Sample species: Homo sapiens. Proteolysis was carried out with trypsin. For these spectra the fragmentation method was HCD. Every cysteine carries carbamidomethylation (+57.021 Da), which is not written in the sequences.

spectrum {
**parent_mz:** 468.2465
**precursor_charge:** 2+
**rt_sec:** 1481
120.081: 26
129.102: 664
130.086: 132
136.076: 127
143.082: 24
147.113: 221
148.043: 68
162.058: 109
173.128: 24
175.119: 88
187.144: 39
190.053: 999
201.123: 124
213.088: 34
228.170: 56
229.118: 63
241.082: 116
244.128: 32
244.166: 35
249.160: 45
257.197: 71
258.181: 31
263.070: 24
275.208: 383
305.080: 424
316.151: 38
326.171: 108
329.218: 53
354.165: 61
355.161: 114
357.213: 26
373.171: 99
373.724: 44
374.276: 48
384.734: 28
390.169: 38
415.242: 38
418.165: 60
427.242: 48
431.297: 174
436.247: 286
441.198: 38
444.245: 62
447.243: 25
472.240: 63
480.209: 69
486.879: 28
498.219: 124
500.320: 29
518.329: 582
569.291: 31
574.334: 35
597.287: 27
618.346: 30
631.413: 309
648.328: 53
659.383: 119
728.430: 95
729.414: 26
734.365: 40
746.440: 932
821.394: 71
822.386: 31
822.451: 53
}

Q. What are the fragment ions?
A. [(129.10, "y1-H2O"), (130.09, "y1-NH3"), (147.11, "y1"), (162.06, "a1"), (173.13, "LS-CO internal"), (190.05, "b1"), (201.12, "LS internal"), (228.17, "VK internal"), (229.12, "DL internal"), (241.08, "b2-CH4SO"), (244.13, "SGV internal"), (257.20, "y2-H2O"), (258.18, "y2-NH3"), (275.21, "y2"), (305.08, "b2"), (316.15, "DLS internal"), (354.17, "b3-CH4SO"), (357.21, "LSGV internal"), (373.17, "DLSG internal"), (373.72, "y7^2"), (374.28, "y3"), (390.17, "a3"), (418.17, "b3"), (431.30, "y4"), (436.25, "precursor-CH4SO^2"), (441.20, "b4-CH4SO"), (498.22, "b5-CH4SO"), (500.32, "y5-H2O"), (518.33, "y5"), (597.29, "b6-CH4SO"), (631.41, "y6"), (728.43, "y7-H2O"), (729.41, "y7-NH3"), (746.44, "y7")]

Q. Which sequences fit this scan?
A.
1. (+42.01)-M(+15.99)DLSGVKK (0.99)

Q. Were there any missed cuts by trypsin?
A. missed=1; after K7.